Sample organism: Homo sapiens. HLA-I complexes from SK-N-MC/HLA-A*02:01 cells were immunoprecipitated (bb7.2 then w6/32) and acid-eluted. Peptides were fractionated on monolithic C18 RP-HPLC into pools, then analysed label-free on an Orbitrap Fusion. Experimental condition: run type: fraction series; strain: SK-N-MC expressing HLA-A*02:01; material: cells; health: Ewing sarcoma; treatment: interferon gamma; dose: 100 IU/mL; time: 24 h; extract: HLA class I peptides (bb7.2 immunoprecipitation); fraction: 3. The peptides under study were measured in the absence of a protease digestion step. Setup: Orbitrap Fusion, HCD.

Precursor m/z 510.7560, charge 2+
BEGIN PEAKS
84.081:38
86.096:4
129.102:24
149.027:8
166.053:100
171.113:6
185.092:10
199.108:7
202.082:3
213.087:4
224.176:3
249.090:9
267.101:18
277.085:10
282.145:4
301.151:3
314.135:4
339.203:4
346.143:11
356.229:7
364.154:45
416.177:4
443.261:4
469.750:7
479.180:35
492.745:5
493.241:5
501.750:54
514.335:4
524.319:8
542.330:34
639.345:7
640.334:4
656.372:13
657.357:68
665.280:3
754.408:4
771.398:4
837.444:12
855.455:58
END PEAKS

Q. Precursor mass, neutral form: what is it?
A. First m/z − 1.00728, then × 2: 1019.497 Da.

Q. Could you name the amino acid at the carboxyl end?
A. The residue is methionine (M).

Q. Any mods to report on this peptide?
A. Yes, modified as follows: oxidation on M9.

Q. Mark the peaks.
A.
y1: 166.053
y2: 267.101
y3: 364.154
y4: 479.180
y6: 665.280
b3: 356.229
b4: 443.261
b5: 542.330
b6: 657.357
b7: 754.408
b8: 855.455
y2-H2O: 249.090
y3-H2O: 346.143
b2-H2O: 224.176
b3-NH3: 339.203
b5-H2O: 524.319
b6-H2O: 639.345
b6-NH3: 640.334
b8-H2O: 837.444
a5: 514.335
p-H2O 2+: 501.750
int(PT-CO): 171.113
int(DP-CO): 185.092
int(PT): 199.108
int(NS): 202.082
int(DP): 213.087
int(NSV): 301.151
int(DPT): 314.135
int(NSVD): 416.177
imm. K-NH3: 84.081
imm. L/I: 86.096

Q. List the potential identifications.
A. KLNSVDPTM[Oxidation] [99%]

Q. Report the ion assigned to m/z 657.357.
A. The ion at m/z 657.357 is b6, corresponding to the first 6 residues (KLNSVD), charge 1+.

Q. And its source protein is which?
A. MAX gene-associated protein (MGA, Q8IWI9), residues 733 to 741.